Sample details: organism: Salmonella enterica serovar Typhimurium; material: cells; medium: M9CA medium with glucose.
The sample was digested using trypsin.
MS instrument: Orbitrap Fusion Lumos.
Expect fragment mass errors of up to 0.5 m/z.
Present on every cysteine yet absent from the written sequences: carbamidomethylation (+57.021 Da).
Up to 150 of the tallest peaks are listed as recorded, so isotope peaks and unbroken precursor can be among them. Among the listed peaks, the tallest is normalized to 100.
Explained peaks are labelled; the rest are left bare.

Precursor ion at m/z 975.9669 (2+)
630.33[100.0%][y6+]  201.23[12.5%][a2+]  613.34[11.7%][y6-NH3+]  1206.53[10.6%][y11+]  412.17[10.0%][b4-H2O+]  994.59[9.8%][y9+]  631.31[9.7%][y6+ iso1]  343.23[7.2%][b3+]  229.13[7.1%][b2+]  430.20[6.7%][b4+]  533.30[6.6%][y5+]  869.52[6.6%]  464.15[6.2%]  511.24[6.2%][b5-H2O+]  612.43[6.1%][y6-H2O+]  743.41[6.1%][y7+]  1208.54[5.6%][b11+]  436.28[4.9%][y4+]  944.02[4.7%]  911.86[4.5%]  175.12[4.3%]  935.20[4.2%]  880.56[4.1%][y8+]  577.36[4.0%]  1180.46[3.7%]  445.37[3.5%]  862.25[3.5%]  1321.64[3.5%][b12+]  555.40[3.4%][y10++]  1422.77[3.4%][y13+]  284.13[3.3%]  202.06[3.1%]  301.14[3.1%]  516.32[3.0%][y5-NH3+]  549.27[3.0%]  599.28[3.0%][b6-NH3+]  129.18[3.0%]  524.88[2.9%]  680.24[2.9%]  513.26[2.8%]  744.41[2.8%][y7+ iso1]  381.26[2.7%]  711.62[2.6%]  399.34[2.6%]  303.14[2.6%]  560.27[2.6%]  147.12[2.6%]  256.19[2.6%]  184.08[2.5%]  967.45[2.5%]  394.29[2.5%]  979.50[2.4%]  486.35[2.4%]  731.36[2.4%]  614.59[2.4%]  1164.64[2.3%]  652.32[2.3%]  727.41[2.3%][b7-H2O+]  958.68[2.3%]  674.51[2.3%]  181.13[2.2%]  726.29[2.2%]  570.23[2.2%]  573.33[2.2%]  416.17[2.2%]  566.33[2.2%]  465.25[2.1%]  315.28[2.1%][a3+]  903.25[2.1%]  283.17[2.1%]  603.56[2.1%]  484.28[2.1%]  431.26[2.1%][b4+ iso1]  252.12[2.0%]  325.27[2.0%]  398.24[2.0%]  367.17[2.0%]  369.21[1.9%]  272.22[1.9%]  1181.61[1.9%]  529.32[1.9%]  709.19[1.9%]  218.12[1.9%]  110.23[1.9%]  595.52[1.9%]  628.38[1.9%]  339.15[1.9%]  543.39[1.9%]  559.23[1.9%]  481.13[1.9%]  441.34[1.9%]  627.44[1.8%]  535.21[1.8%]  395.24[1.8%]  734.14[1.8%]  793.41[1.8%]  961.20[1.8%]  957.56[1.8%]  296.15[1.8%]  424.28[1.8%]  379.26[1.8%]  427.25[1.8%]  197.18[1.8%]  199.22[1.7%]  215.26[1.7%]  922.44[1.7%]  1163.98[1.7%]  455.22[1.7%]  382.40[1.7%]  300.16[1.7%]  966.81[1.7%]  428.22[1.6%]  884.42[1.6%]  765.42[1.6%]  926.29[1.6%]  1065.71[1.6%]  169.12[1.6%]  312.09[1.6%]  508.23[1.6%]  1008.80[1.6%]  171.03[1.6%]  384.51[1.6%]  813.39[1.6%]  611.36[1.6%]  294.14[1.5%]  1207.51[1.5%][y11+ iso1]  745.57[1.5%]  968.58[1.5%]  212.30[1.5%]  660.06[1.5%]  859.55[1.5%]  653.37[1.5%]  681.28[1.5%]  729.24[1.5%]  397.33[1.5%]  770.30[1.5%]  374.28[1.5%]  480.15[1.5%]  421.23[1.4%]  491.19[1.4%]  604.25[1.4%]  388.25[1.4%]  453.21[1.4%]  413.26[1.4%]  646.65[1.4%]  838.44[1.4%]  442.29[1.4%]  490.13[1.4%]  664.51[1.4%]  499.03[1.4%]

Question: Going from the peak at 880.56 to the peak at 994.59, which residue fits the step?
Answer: Observed 114.03, residue mass 114.04, matched to asparagine (N).

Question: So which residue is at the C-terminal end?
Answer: Glycine, i.e. G.

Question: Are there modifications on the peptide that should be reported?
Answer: No, nothing to report.

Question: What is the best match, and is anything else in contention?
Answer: DINSVSEPDNHIPPGFRG, very high, 99%

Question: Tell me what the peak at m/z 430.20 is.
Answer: That peak, m/z 430.20, is b4+: the first 4 residues (DINS), charge 1+.

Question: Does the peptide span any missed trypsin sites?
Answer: 1 found, after R17.